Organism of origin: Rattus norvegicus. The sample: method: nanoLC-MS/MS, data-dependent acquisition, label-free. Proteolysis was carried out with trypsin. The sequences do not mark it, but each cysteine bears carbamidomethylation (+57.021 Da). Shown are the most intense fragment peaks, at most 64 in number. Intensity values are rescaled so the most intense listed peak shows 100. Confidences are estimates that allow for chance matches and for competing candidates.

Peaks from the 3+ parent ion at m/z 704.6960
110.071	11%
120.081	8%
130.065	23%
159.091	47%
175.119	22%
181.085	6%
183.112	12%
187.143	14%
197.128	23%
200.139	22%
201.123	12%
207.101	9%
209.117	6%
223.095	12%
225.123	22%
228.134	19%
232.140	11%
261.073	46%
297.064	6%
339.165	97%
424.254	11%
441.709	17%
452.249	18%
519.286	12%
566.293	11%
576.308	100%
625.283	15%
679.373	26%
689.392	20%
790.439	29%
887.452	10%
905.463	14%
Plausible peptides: {"[-17.0265]-QLNLNLLDNWDTLGSTVGR": "near certain, 99%"}
Backbone bonds with an ion: 12 of 18
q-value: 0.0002
Measured neutral mass: 2111.066 Da
Fragment ions: 159.091 -> imm. W | 175.119 -> y1 | 183.112 -> int TV-H2O | 197.128 -> a2 | 200.139 -> int LN-CO | 201.123 -> int TV | 225.123 -> b2 | 228.134 -> int LN | 232.140 -> y2 | 339.165 -> b3 | 424.254 -> a4 | 452.249 -> b4 | 519.286 -> y5 | 566.293 -> b5 | 576.308 -> y6 | 679.373 -> b6 | 689.392 -> y7 | 790.439 -> y8 | 887.452 -> y16++ | 905.463 -> y9